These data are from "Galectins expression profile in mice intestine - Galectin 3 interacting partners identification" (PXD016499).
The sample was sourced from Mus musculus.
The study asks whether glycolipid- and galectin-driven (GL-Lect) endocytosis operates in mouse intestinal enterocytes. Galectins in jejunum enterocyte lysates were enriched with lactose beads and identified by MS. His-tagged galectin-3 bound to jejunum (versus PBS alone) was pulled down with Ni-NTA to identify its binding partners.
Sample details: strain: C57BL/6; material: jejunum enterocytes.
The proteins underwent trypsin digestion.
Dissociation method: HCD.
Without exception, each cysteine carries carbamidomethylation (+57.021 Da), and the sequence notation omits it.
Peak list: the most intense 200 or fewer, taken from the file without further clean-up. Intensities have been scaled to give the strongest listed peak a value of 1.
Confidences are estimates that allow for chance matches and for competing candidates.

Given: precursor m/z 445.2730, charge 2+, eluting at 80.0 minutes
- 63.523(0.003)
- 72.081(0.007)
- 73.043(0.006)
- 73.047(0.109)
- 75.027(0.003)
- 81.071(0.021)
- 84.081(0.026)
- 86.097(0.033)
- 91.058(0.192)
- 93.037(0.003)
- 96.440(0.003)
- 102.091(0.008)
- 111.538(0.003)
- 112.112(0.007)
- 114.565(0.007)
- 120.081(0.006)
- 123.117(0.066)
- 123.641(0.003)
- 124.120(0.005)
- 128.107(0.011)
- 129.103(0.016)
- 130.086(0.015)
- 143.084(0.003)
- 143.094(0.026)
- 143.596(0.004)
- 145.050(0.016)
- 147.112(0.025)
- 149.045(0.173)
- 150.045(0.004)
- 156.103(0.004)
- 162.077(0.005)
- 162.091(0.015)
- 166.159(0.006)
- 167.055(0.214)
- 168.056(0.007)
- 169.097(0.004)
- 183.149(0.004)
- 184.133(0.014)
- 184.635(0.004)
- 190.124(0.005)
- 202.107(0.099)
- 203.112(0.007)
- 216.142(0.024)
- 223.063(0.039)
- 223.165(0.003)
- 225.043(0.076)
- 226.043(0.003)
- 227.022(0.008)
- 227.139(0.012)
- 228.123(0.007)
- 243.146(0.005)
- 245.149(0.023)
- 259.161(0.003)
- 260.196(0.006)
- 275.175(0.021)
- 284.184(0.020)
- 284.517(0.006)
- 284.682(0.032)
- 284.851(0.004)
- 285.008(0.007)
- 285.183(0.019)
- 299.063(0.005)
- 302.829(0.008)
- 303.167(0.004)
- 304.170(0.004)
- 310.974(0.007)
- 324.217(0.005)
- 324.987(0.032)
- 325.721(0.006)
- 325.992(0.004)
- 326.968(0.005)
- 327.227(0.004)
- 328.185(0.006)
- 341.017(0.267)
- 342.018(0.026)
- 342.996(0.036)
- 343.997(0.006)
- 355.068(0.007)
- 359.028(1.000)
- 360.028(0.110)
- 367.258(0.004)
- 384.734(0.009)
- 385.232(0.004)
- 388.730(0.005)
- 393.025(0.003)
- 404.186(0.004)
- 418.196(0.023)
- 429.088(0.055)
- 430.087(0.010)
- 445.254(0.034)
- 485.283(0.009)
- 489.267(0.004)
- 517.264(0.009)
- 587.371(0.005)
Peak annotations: y1 +K (147.11) | y2 +I (260.20) | y5 +DVL (587.37) | b2 +(+26.02)-LY (303.17) | b3 +D (418.20) | b4 +V (517.26) | y1-H2O (129.10) | y1-NH3 (130.09) | a1 (112.11) | a2 (275.18) | a4 (489.27) | imm. V (72.08) | imm. K-NH3 (84.08) | imm. L/I (86.10)
Rank 1: (+26.02)-LYDVLIK (confidence 25%)